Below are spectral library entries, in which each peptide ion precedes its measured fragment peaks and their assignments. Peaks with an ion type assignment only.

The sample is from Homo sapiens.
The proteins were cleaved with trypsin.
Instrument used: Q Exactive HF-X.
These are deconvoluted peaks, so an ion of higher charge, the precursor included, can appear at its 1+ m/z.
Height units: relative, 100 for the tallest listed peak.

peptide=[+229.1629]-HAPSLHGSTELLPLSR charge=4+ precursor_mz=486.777
BEGIN PEAKS
(110.072, 57) <immonium H>
(158.093, 8) <y1-NH3>
(175.119, 32) <y1>
(183.150, 19) <internal-LP-CO>
(195.088, 6) <internal-HG>
(211.145, 8) <internal-LP>
(230.171, 97) <intact tag>
(236.648, 18) <y4^2>
(245.125, 8) <y2-NH3>
(262.152, 14) <y2>
(358.210, 5) <y3-NH3>
(367.230, 15) <b1>
(375.236, 20) <y3>
(436.752, 10) <b6^2>
(438.268, 20) <b2>
(455.262, 9) <y4-NH3>
(472.289, 100) <y4>
(585.374, 4) <y5>
(604.343, 5) <b4-H2O>
(622.353, 9) <b4>
(707.443, 16) <a5>
(735.438, 30) <b5>
(929.518, 27) <b7>
(988.557, 4) <a8>
(998.540, 16) <b8-H2O>
(1016.551, 19) <b8>
(1099.588, 27) <b9-H2O>
(1117.599, 6) <b9>
(1246.641, 21) <b10>
END PEAKS
Confidence: secure

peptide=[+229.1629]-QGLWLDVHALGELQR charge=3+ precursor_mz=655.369
BEGIN PEAKS
(101.071, 5) <immonium Q>
(102.055, 8) <immonium E>
(110.072, 100) <immonium H>
(158.093, 5) <y1-NH3>
(159.092, 26) <immonium W>
(175.120, 23) <y1>
(181.109, 9) <internal-HA-CO>
(187.072, 5) <internal-GE>
(201.124, 10) <internal-LD-CO>
(209.104, 15) <internal-HA>
(209.141, 4) <internal-VH-CO>
(229.119, 7) <internal-LD>
(230.171, 47) <intact tag>
(237.135, 10) <internal-VH>
(242.151, 7) <internal-LQ>
(286.152, 7) <y2-NH3>
(300.157, 7) <internal-LGE>
(308.173, 6) <internal-VHA>
(330.235, 5) <a1>
(349.204, 4) <y6-H2O^2>
(358.231, 12) <b1>
(371.194, 4) <internal-ELQ>
(399.238, 6) <y3-NH3>
(415.256, 27) <b2>
(500.341, 13) <a3>
(528.336, 46) <b3>
(602.328, 21) <y5>
(686.422, 10) <a4>
(714.416, 17) <b4>
(715.414, 46) <y6>
(786.450, 57) <y7>
(827.501, 7) <b5>
(923.509, 21) <y8>
(942.529, 75) <b6>
(1041.597, 17) <b7>
(1137.607, 5) <y10>
END PEAKS
Confidence: secure

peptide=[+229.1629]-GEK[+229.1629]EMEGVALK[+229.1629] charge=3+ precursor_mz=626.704
BEGIN PEAKS
(102.055, 4) <immonium E>
(230.171, 100) <intact tag>
(376.277, 47) <y1>
(388.240, 3) <a2>
(416.236, 5) <b2>
(489.361, 22) <y2>
(560.398, 18) <y3>
(716.489, 11) <y5>
(745.498, 2) <a3>
(845.530, 4) <y6>
(874.542, 8) <a4>
(902.536, 17) <b4>
(1005.583, 8) <a5>
(1033.578, 5) <b5>
(1162.621, 15) <b6>
(1219.642, 31) <b7>
(1290.717, 19) <a8>
(1318.711, 23) <b8>
END PEAKS
Confidence: secure

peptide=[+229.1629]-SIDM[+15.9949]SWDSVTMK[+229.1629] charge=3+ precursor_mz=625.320
BEGIN PEAKS
(104.053, 4) <immonium M>
(159.092, 54) <immonium W>
(230.171, 100) <intact tag>
(317.203, 8) <b1>
(376.277, 46) <y1>
(402.292, 3) <a2>
(430.288, 7) <b2>
(507.318, 19) <y2>
(545.315, 37) <b3>
(608.366, 31) <y3>
(692.351, 16) <b4>
(707.435, 4) <y4>
(715.383, 8) <b5-CH4SO>
(751.388, 6) <a5>
(761.372, 3) <b5-H2O>
(779.383, 12) <b5>
(794.467, 4) <y5>
(909.491, 3) <y6>
(1016.492, 3) <b7-CH4SO>
END PEAKS
Confidence: secure

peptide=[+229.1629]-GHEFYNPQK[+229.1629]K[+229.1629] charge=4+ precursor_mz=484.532
BEGIN PEAKS
(102.055, 23) <immonium E>
(110.072, 30) <immonium H>
(120.081, 47) <immonium F>
(136.076, 25) <immonium Y>
(212.629, 9) <b2^2>
(230.171, 100) <intact tag>
(287.193, 13) <b1>
(367.272, 4) <y2^2>
(376.277, 28) <y1>
(396.257, 15) <a2>
(424.252, 45) <b2>
(479.828, 11) <y4^2>
(525.300, 17) <a3>
(553.295, 60) <b3>
END PEAKS
Confidence: secure